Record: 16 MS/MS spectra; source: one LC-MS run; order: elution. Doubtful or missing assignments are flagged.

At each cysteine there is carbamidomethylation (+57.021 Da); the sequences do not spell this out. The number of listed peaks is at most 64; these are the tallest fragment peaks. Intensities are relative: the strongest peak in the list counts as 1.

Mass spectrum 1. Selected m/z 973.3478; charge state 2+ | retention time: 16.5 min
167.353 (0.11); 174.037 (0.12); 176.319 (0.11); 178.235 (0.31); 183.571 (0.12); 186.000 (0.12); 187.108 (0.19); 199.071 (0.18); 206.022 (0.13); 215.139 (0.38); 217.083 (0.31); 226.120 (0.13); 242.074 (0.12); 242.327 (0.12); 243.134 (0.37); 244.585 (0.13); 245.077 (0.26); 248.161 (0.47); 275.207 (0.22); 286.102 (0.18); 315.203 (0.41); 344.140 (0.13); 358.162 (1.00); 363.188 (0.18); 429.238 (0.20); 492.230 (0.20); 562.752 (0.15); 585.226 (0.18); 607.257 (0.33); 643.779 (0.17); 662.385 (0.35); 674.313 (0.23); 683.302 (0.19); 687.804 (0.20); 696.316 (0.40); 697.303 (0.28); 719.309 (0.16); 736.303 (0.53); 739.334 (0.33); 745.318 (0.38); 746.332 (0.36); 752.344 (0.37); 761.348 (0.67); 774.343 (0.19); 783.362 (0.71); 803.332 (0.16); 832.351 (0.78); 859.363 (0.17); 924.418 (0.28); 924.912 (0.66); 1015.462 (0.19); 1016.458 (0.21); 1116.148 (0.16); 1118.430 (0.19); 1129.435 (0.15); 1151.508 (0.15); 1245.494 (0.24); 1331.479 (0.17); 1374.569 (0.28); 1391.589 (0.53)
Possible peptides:
1. ESS[Phospho]ESTNT[Phospho]TIEDEDTK [doubtful]
2. ESSES[Phospho]TNT[Phospho]TIEDEDTK [doubtful]
3. ESS[Phospho]ESTNTT[Phospho]IEDEDTK [doubtful]
4. ESSES[Phospho]TNTT[Phospho]IEDEDTK [doubtful]
Peak identities for the leading candidate:
199.07  b2-H2O
217.08  b2
248.16  y2
286.10  b3-H3PO4
358.16  internal-IED
363.19  y3
492.23  y4
607.26  y5
736.30  y6
832.35  y7-NH3
1245.49  y10

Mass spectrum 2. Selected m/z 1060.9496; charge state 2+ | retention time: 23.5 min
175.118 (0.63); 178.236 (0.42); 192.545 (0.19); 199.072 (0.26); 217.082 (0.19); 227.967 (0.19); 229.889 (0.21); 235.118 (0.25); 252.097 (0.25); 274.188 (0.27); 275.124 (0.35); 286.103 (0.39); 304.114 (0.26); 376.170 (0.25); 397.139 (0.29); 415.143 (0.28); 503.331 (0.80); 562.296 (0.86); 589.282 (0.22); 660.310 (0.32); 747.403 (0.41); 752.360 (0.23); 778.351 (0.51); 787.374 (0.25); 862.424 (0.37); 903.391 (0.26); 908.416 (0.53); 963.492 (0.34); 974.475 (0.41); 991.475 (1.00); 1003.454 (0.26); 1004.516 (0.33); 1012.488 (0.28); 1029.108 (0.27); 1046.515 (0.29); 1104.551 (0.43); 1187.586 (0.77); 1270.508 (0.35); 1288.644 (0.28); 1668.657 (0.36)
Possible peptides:
1. ESSESTNTT[Phospho]IEDEDTKVR [fairly confident]
Theoretical neutral mass: 2119.8794 Da
Intensity explained: 44%
Protein's organism: Mus musculus
Peak identities:
175.12  y1
199.07  b2-H2O
217.08  b2
274.19  y2
286.10  b3-H2O
304.11  b3
415.14  b4-H2O
503.33  y4
747.40  y6
752.36  y13-H3PO4^2
862.42  y7
991.48  y8
1104.55  y9
1187.59  y10-H3PO4
1288.64  y11-H3PO4

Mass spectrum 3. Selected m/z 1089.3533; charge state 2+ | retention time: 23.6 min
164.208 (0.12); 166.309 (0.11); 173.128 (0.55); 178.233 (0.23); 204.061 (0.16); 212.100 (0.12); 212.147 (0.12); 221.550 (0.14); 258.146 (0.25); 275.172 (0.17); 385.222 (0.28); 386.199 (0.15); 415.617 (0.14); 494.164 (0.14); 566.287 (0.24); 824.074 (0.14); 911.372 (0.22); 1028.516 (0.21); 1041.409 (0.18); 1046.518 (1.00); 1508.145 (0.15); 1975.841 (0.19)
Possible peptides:
1. SLDS[Phospho]DES[Phospho]EDEDDDYQQK [doubtful]
2. S[Phospho]LDSDES[Phospho]EDEDDDYQQK [doubtful]
3. S[Phospho]LDS[Phospho]DESEDEDDDYQQK [doubtful]
Peak identities for the leading candidate:
173.13  a2
258.15  y2-NH3
275.17  y2
385.22  y3-H2O
386.20  y3-NH3
566.29  y4
911.37  y7

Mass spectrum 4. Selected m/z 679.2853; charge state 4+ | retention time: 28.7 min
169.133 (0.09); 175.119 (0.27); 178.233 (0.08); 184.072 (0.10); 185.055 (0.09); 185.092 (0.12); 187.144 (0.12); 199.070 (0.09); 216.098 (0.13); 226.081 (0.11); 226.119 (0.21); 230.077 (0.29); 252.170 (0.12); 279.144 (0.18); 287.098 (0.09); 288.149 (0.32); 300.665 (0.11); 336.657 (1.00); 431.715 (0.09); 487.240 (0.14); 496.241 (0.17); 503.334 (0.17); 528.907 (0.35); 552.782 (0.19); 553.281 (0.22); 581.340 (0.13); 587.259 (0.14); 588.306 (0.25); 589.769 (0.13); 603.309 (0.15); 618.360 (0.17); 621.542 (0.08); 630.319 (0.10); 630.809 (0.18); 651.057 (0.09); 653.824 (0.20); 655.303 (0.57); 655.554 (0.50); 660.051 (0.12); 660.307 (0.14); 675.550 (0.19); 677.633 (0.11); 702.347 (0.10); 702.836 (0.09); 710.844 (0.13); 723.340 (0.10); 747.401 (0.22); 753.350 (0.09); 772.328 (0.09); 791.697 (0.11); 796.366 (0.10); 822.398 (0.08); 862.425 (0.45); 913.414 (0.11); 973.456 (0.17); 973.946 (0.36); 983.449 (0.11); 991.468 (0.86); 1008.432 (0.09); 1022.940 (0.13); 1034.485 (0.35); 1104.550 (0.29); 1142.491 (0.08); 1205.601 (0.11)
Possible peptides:
1. NDGVKES[Phospho]S[Phospho]ESTNTTIEDEDTKVR [doubtful]
2. NDGVKES[Phospho]SES[Phospho]TNTTIEDEDTKVR [doubtful]
3. NDGVKESS[Phospho]ES[Phospho]TNTTIEDEDTKVR [doubtful]
4. NDGVKESS[Phospho]EST[Phospho]NTTIEDEDTKVR [doubtful]
Protein's organism: Mus musculus
Peak identities for the leading candidate:
175.12  y1
230.08  b2
252.17  y4^2
287.10  b3
288.15  y7^3
431.72  y7^2
487.24  y8-H2O^2
496.24  y8^2
503.33  y4
552.78  y9^2
553.28  y9^2 13C
603.31  y10^2
618.36  y5
653.82  y11^2
702.35  y12-NH3^2
710.84  y12^2
747.40  y6
796.37  y14-NH3^2
862.43  y7
973.46  y8-H2O
991.47  y8
1104.55  y9
1205.60  y10

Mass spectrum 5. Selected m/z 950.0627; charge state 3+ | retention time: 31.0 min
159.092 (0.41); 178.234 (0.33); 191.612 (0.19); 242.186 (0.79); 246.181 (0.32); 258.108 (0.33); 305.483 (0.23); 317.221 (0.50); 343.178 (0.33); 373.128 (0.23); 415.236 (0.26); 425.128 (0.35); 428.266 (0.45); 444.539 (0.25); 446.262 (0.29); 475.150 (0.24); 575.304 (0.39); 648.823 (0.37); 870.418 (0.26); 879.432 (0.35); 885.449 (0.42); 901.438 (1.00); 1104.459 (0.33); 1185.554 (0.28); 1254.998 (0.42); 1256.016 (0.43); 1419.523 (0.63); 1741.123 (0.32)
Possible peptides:
1. IKWDEQTSNTKGDDDEES[Phospho]DEEAVK [leaning]
2. IKWDEQTS[Phospho]NTKGDDDEESDEEAVK [doubtful]
Protein's organism: Mus musculus
Peak identities for the leading candidate:
159.09  Imm-W
242.19  b2
246.18  y2
258.11  internal-EQ
317.22  y3
428.27  b3
446.26  y4
575.30  y5
901.44  b7
1104.46  y20-H3PO4^2
1185.55  b10-H2O
1255.00  y22-H3PO4^2
1419.52  y13-H3PO4

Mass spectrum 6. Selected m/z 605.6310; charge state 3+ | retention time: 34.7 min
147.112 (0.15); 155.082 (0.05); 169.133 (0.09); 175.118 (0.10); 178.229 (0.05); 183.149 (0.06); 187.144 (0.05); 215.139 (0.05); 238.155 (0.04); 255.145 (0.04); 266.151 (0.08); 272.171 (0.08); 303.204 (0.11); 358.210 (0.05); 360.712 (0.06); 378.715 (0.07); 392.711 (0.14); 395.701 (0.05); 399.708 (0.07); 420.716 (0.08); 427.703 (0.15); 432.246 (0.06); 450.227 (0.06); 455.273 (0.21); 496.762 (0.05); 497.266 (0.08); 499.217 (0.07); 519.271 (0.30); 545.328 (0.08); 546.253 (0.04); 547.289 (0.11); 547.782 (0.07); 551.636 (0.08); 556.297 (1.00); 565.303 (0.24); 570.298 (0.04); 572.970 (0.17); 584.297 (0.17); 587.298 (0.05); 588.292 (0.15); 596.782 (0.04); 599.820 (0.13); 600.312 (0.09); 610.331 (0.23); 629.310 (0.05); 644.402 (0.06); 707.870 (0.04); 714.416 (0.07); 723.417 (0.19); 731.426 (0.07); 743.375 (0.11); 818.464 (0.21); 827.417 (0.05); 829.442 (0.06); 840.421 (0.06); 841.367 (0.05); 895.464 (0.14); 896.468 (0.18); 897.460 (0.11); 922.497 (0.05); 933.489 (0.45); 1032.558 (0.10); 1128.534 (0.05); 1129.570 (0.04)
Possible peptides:
1. RM[Oxidation]SKS[Phospho]PVDSSVLEGVK [confident]
Theoretical neutral mass: 1813.8645 Da
Intensity explained: 55%
Protein's organism: Mus musculus
Peak identities:
147.11  y1
303.20  y3
392.71  b7-H3PO4^2
432.25  y4
450.23  b8-H3PO4^2
455.27  b4-CH4SO
499.22  b8^2
519.27  b4
545.33  y5
556.30  y11-H2O^2
565.30  y11^2
572.97  p-H3PO4^3
584.30  p-CH4SO^3
588.29  b5-H3PO4
599.82  y12-H3PO4^2
644.40  y6
714.42  y7-NH3
731.43  y7
818.46  y8
933.49  y9
1032.56  y10

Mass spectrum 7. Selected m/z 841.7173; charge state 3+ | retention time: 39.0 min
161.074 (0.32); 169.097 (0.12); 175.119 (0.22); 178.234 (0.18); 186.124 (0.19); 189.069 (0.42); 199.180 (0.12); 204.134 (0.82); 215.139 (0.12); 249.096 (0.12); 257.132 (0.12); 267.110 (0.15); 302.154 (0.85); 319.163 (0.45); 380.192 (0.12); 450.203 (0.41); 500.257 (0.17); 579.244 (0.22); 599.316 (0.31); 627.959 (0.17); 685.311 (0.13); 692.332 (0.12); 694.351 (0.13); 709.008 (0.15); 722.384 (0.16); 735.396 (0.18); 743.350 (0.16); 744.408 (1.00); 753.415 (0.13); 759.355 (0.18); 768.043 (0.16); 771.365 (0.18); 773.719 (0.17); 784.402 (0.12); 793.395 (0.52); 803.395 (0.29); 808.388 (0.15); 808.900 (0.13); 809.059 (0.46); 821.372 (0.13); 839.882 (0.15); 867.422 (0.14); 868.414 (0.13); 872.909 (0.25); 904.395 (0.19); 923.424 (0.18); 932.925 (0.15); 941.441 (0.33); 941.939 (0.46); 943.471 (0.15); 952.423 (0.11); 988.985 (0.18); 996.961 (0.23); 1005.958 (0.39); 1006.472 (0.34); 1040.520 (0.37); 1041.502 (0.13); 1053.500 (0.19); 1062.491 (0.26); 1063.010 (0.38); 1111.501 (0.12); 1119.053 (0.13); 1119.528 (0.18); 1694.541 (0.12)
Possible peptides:
1. GMIIEHEGDRPASKT[Phospho]EIEMDGK [tentative]
2. GMIIEHEGDRPAS[Phospho]KTEIEMDGK [tentative]
Peak identities for the leading candidate:
161.07  a2
169.10  internal-PA
186.12  y2-H2O
189.07  b2
204.13  y2
267.11  internal-EH
302.15  b3
319.16  y3
380.19  internal-IEH
450.20  y4
579.24  y5
692.33  y6
771.37  y13^2
808.39  y15-H3PO4^2
809.06  p-H3PO4^3
821.37  y7
867.42  b16-H3PO4^2
872.91  y16-H3PO4^2
941.44  y17-H3PO4^2
941.94  y17-H3PO4^2 13C
1005.96  y18-H3PO4^2
1111.50  y19^2
1119.05  y20-H3PO4^2
1119.53  y10-H3PO4

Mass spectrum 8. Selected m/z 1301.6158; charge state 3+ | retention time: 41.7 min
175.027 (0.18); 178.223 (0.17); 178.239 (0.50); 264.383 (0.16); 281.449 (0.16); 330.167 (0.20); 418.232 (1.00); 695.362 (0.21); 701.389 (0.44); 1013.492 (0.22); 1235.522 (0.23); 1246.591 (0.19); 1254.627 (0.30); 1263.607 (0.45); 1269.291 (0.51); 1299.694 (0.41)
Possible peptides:
1. TIDLGAAAHYTGDKAS[Phospho]PDQNASTHTPQSSAKPSVPSSK [doubtful]
2. TIDLGAAAHYTGDKASPDQNAS[Phospho]THTPQSSAKPSVPSSK [doubtful]
3. TIDLGAAAHYTGDKASPDQNASTHT[Phospho]PQSSAKPSVPSSK [doubtful]
4. TIDLGAAAHYTGDKASPDQNAST[Phospho]HTPQSSAKPSVPSSK [doubtful]
Peak identities for the leading candidate:
330.17  b3
418.23  y4
701.39  y7
1299.69  y13

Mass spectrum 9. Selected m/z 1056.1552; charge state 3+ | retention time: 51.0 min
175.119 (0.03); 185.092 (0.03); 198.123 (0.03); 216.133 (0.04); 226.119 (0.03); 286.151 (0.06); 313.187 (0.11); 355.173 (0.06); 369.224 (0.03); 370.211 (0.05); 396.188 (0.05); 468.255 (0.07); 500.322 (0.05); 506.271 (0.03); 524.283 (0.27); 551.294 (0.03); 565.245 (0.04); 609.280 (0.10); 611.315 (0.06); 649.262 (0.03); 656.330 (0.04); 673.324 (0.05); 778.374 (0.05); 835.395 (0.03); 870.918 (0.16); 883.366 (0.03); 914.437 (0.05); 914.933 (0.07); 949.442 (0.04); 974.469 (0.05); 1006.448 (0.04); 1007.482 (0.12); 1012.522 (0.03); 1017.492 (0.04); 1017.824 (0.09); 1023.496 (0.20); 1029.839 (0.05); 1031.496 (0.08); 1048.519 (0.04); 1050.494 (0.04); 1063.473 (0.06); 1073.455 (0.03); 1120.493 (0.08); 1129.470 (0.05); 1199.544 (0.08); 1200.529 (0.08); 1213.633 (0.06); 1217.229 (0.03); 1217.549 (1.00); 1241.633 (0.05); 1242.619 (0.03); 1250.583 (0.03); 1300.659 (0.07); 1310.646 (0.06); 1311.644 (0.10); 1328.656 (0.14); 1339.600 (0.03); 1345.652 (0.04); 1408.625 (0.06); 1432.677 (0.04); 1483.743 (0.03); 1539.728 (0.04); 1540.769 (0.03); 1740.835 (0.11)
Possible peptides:
1. RES[Phospho]LTSFGNGPLSPGGPSKPGGGGGGPGSSSTSR [fairly confident]
Theoretical neutral mass: 3165.4476 Da
Intensity explained: 78%
Protein's organism: Mus musculus
Peak identities:
175.12  y1
185.09  internal-SP
198.12  internal-SK-H2O
216.13  internal-SK
286.15  b2
313.19  internal-PSK
355.17  b3-H3PO4
370.21  internal-GPSK
396.19  internal-PGGPS
468.26  b4-H3PO4
524.28  internal-PGGPSK
565.25  b10^2
609.28  y15^2
649.26  b5-H2O
656.33  b6-H3PO4
673.32  y16^2
778.37  y8
835.40  y9
870.92  y21^2
883.37  b7-H2O
914.44  y22^2
914.93  y22^2 13C
949.44  y11
974.47  b9-H3PO4
1006.45  y12
1023.50  p-H3PO4^3
1031.50  b10-H3PO4
1050.49  p-NH3^3
1063.47  y13
1120.49  y14
1129.47  b10
1199.54  y15-H2O
1200.53  y15-NH3
1217.55  y15
1241.63  b12-H3PO4
1250.58  y29^2
1328.66  b13-H3PO4
1339.60  b12
1345.65  y16
1408.63  b13-H2O
1432.68  y17
1539.73  b16-H3PO4
1740.84  y21

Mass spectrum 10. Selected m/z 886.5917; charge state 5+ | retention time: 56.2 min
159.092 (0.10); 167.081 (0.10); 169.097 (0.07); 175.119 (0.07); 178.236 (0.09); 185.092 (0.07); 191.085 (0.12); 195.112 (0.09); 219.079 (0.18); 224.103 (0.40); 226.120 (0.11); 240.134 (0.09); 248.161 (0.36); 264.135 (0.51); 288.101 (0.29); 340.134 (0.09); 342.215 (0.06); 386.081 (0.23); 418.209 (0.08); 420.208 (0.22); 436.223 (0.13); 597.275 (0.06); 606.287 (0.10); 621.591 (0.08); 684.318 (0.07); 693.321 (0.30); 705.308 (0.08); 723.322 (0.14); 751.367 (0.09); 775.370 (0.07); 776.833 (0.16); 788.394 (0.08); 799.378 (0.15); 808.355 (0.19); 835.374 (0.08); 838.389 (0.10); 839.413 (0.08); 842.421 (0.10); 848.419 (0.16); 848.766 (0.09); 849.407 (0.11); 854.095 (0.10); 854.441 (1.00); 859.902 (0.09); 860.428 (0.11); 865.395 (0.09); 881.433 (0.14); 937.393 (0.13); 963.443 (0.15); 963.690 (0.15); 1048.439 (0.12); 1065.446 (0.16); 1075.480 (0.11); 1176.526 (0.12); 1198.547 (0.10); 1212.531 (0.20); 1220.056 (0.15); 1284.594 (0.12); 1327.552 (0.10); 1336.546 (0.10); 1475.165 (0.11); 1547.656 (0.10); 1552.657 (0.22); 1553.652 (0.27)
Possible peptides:
1. M[Oxidation]AS[Phospho]PPPSGPPSAAHTPFHQSPVEEKSEPQDFQEDSWGDTK [leaning]
2. M[Oxidation]ASPPPSGPPSAAHTPFHQS[Phospho]PVEEKSEPQDFQEDSWGDTK [doubtful]
Protein's organism: Mus musculus
Peak identities for the leading candidate:
159.09  Imm-W
191.09  a2
219.08  b2
248.16  y2
288.10  b3-H3PO4
386.08  b3
420.21  y4
436.22  internal-PPPSG
597.28  internal-PFHQS
606.29  y5
693.32  y6
723.32  b8-H3PO4
776.83  y13^2
808.36  y7
937.39  y8
1048.44  y9-NH3
1065.45  y9
1075.48  b12-H3PO4
1212.53  y10
1327.55  y11
1552.66  y13
1553.65  y13 13C

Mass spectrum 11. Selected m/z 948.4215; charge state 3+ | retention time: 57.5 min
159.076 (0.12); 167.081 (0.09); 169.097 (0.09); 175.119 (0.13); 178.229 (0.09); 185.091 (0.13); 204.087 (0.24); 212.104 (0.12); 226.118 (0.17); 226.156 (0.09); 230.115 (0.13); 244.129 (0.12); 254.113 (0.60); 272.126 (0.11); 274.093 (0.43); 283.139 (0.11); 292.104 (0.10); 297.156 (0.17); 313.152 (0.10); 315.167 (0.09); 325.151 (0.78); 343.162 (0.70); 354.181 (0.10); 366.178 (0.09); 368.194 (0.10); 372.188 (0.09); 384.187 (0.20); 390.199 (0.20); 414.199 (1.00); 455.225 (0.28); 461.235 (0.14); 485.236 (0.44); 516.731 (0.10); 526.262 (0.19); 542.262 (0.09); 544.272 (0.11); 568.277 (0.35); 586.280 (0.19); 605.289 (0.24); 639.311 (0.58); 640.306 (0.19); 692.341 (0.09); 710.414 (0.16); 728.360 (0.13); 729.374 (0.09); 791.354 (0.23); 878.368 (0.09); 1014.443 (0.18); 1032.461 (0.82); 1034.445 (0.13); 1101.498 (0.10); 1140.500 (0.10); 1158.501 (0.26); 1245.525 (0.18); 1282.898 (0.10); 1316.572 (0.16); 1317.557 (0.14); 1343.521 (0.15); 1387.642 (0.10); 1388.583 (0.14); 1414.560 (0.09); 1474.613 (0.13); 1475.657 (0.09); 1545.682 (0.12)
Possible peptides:
1. [Acetyl]-AASAAATAAASAATAASAASGS[Phospho]PGSGEGSAGGEK [confident]
Theoretical neutral mass: 2842.2254 Da
Intensity explained: 66%
Protein's organism: Mus musculus
Peak identities:
159.08  internal-AS
167.08  b2-H2O
185.09  b2
212.10  internal-ASA-H2O
230.12  internal-ASA
244.13  a3
254.11  b3-H2O
272.13  b3
315.17  y3-H2O
325.15  b4-H2O
343.16  b4
372.19  y4-H2O
390.20  y4
414.20  b5
461.24  y5
485.24  b6
516.73  y12^2
568.28  b7-H2O
586.28  b7
605.29  y7
639.31  b8-H2O
728.36  b9
791.35  y9
1014.44  y12-H2O
1032.46  y12
1158.50  y14-H3PO4
1245.53  y15-H3PO4
1316.57  y16-H3PO4
1343.52  y15
1414.56  y16
1545.68  y19-H3PO4

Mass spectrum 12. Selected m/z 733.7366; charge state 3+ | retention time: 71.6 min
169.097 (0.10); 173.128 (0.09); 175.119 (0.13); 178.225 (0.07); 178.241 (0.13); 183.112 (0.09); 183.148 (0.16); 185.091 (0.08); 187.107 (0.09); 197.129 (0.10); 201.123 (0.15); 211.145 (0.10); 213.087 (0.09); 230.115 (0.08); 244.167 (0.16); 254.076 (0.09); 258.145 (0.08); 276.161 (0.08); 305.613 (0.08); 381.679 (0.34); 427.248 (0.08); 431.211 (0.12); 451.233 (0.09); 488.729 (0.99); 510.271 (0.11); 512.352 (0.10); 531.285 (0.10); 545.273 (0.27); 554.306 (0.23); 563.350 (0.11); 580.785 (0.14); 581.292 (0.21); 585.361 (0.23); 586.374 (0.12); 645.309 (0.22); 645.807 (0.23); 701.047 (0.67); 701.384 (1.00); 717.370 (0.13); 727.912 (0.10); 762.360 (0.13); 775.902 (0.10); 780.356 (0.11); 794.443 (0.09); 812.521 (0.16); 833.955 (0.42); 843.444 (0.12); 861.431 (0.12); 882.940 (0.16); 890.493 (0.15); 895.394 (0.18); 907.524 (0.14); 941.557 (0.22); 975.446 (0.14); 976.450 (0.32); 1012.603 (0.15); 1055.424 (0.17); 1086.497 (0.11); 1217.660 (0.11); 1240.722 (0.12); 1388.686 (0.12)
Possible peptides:
1. SIMERIMDLPTLLRHAFR [fairly confident]
Theoretical neutral mass: 2198.1816 Da
Intensity explained: 21%
Protein's organism: Mus musculus
Peak identities:
173.13  a2
175.12  y1
183.11  b2-H2O
201.12  b2
431.21  b7^2
488.73  b8^2
545.27  b9^2
861.43  b7
976.45  b8

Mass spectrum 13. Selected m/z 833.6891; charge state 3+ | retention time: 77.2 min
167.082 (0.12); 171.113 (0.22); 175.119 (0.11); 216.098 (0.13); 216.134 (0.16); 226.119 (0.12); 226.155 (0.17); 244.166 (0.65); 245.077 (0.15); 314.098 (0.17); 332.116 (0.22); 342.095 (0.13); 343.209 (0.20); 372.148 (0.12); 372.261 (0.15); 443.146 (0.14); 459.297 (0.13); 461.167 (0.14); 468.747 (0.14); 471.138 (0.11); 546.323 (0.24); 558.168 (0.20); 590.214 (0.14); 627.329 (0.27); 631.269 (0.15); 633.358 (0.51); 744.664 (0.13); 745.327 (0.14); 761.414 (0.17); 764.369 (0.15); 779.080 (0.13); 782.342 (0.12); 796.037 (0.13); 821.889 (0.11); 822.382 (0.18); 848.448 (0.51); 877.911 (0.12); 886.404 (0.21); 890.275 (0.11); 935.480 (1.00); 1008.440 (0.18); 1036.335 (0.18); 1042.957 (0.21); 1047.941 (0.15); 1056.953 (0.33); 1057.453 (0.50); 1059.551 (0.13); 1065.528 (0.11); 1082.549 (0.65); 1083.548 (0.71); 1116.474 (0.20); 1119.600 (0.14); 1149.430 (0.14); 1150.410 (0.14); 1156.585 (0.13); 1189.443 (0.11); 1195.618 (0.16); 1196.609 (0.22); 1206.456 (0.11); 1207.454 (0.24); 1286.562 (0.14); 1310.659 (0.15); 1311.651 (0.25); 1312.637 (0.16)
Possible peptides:
1. GLFS[Phospho]DEEDSEDLFSSQSSSKPK [leaning]
2. GLFSDEEDS[Phospho]EDLFSSQSSSKPK [doubtful]
Protein's organism: Mus musculus
Peak identities for the leading candidate:
171.11  b2
226.16  y2-H2O
244.17  y2
372.26  y3
459.30  y4
546.32  y5
631.27  b6-H3PO4
633.36  y6
761.41  y7
848.45  y8
935.48  y9
1065.53  y10-NH3
1082.55  y10
1083.55  y10 13C
1310.66  y12

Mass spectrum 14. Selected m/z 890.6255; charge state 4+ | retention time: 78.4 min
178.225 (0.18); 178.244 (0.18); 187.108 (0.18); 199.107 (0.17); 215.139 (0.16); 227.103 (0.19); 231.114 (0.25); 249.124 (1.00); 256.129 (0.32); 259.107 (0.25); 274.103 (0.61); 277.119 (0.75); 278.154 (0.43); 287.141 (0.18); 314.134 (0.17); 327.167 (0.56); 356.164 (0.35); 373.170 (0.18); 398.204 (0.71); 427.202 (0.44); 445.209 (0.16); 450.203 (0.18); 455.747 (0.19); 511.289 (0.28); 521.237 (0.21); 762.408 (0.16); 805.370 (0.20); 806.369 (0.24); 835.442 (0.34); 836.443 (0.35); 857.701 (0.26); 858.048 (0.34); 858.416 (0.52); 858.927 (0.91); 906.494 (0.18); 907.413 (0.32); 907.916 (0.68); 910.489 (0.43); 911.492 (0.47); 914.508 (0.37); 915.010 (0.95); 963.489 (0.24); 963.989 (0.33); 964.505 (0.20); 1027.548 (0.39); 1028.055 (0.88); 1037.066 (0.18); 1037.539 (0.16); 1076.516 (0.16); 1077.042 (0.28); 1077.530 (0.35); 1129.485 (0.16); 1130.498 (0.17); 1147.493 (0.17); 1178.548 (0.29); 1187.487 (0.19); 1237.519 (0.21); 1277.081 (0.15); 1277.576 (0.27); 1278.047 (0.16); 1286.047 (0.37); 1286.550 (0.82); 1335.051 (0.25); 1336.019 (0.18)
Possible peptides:
1. EFITGDVEPTDAES[Phospho]AWHSENEEEDKLAGDMK [tentative]
2. EFITGDVEPTDAESAWHS[Phospho]ENEEEDKLAGDMK [doubtful]
3. EFITGDVEPT[Phospho]DAESAWHSENEEEDKLAGDMK [doubtful]
Protein's organism: Mus musculus
Peak identities for the leading candidate:
249.12  a2
259.11  b2-H2O
277.12  b2
278.15  y2
450.20  y4
521.24  y5
762.41  y7
1129.49  y20-H3PO4^2
1237.52  y22-H3PO4^2
1286.05  y23-H3PO4^2
1286.55  y23-H3PO4^2 13C
1335.05  y23^2

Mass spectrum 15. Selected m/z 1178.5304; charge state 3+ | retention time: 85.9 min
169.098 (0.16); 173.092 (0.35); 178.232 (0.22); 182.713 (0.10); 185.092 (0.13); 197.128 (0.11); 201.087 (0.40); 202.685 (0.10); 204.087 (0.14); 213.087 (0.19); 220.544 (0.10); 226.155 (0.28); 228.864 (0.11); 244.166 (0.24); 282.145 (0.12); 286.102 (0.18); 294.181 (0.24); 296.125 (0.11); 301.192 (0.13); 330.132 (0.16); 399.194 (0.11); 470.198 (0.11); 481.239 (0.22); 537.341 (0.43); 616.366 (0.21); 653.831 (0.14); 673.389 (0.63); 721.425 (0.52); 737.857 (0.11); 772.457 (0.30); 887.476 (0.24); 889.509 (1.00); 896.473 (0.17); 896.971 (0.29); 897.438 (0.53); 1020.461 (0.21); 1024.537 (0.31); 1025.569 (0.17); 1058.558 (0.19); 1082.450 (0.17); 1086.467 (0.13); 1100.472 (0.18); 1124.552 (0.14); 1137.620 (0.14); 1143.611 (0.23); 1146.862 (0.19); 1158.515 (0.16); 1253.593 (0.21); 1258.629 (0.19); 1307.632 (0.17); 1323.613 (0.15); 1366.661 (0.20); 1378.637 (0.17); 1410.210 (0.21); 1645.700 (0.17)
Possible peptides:
1. AEETGMSSEDDGLPRS[Phospho]PPEMSLLHDVGPGTTIK [tentative]
2. AEETGMS[Phospho]SEDDGLPRSPPEMSLLHDVGPGTTIK [doubtful]
3. AEETGMSS[Phospho]EDDGLPRSPPEMSLLHDVGPGTTIK [doubtful]
4. AEET[Phospho]GMSSEDDGLPRSPPEMSLLHDVGPGTTIK [doubtful]
Protein's organism: Mus musculus
Peak identities for the leading candidate:
173.09  a2
201.09  b2
330.13  b3
616.37  y6
673.39  y7
772.46  y8
887.48  y9
896.47  y17^2
896.97  y17^2 13C
1024.54  y10
1137.62  y11

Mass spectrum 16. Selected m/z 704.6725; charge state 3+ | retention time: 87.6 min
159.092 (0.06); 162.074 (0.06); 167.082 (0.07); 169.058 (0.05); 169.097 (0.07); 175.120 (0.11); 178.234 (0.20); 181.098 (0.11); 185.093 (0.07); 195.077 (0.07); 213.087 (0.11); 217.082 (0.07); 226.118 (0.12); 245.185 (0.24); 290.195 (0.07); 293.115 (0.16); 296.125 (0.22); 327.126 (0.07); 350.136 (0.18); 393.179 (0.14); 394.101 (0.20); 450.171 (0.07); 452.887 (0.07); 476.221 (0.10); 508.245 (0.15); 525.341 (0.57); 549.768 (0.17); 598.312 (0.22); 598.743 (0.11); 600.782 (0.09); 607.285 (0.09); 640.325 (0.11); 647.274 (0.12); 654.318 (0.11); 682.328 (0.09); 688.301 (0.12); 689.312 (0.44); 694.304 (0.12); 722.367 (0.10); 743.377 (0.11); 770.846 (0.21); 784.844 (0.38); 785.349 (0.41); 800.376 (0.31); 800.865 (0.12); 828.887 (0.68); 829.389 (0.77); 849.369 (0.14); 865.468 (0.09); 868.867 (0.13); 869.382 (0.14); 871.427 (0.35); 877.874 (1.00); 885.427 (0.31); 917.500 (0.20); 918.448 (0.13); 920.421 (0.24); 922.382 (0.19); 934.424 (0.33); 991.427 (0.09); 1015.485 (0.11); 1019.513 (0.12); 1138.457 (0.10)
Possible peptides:
1. SRRES[Phospho]PESEGPIYEGLIL [leaning]
2. S[Phospho]RRESPESEGPIYEGLIL [doubtful]
Protein's organism: Mus musculus
Peak identities for the leading candidate:
245.19  y2
350.14  internal-YEG
394.10  internal-ES[Phospho]P
598.31  b5-H3PO4
654.32  b12-H3PO4^2
694.30  b12-H2O^2
784.84  b13^2
785.35  b13^2 13C
800.38  b14-H3PO4^2
828.89  b15-H3PO4^2
829.39  b15-H3PO4^2 13C
849.37  b14^2
868.87  b15-H2O^2
877.87  b15^2
885.43  b16-H3PO4^2
922.38  b7
934.42  b16^2
1138.46  b9

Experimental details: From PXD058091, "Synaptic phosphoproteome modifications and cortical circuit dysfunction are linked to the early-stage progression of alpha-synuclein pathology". Sample from Mus musculus. Conditions of this sample: strain: C57; material: sensorimotor cortex homogenate; treatment: monomeric alpha-synuclein (control); time: 3 months post-injection; extract: phosphopeptide enrichment (PolyMAC). The digesting enzyme was trypsin. The peptide ions were fragmented by HCD; the mass spectrometer was Orbitrap Fusion Lumos.